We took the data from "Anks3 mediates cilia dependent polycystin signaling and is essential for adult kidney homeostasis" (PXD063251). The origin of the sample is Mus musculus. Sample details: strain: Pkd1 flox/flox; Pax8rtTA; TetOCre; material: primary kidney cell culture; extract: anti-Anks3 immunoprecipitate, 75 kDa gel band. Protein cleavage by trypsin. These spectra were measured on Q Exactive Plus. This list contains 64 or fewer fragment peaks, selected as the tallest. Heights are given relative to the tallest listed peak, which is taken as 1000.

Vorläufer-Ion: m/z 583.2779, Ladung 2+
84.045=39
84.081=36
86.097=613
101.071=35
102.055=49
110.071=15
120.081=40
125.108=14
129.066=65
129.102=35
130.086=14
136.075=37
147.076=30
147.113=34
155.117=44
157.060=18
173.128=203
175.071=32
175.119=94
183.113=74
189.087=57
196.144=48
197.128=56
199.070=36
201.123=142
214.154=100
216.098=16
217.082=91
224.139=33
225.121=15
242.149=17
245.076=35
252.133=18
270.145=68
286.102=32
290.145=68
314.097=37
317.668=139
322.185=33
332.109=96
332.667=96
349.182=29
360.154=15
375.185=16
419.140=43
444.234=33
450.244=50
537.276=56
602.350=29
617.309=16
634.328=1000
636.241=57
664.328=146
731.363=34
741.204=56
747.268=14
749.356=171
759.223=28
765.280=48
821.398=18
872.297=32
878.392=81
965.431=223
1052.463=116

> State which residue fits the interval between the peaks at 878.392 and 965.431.
Peak-to-peak difference 87.039; matches serine (S), residue mass 87.032.

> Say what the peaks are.
175.119	y1
322.185	y2
450.244	y4
537.276	y5
634.328	y6
317.668	y6++
749.356	y7
375.185	y7++
878.392	y8
965.431	y9
1052.463	y10
201.123	b2
617.309	y6-NH3
183.113	b2-H2O
270.145	b3-H2O
173.128	a2
101.071	int. GA-CO
129.066	int. GA
147.076	int. SS-CO
157.060	int. SS-H2O
175.071	int. SS
189.087	int. SE-CO
199.070	int. SE-H2O
216.098	int. SGA
217.082	int. SE
245.076	int. ED
314.097	int. SED-H2O
332.109	int. SED
419.140	int. SSED
84.045	imm E-H2O
86.097	imm L/I
102.055	imm E
120.081	imm F

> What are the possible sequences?
LSSEDPSGAFR (confidence 99%)

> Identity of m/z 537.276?
The peak at m/z 537.276 belongs to y5, i.e. the last 5 residues (SGAFR), charge 1+.